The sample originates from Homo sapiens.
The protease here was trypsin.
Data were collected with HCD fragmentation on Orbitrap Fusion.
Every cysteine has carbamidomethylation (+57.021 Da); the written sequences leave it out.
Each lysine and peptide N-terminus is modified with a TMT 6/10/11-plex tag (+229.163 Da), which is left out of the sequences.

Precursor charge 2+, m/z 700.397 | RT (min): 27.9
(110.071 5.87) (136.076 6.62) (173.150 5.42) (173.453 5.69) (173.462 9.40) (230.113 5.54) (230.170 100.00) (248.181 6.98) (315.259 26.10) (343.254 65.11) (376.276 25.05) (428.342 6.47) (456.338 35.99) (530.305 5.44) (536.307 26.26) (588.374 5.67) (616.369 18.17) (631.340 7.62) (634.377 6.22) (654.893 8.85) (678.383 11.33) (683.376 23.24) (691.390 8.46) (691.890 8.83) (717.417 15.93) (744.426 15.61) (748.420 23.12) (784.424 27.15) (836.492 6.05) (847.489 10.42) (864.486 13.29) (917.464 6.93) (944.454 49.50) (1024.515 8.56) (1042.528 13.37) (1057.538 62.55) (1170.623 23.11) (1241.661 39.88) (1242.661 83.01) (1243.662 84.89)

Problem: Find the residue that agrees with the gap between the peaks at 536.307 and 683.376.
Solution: A gap of 147.069 fits phenylalanine (F), residue mass 147.068.

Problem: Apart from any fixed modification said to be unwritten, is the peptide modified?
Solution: No, nothing to report.

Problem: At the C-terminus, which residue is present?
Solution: Lysine, i.e. K.

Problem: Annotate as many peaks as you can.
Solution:
y1 +K: 376.276
y2 +C: 536.307
y3 +F: 683.376
y4 +T: 784.424
y5 +C: 944.454
y6 +L: 1057.538
b1 +L: 343.254
b2 +L: 456.338
b3 +C: 616.369
b4 +T: 717.417
b5 +F: 864.486
b6 +C: 1024.515
a1: 315.259
a2: 428.342
a3: 588.374
a5: 836.492
parent-H2O^2+: 691.390
parent-NH3^2+: 691.890
tag ion: 230.170

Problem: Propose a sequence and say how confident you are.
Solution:
- LLCTFCK (prob. 0.99)

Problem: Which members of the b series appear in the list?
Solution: b1, b2, b3, b4, b5 and b6.

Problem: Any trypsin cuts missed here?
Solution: No site was missed.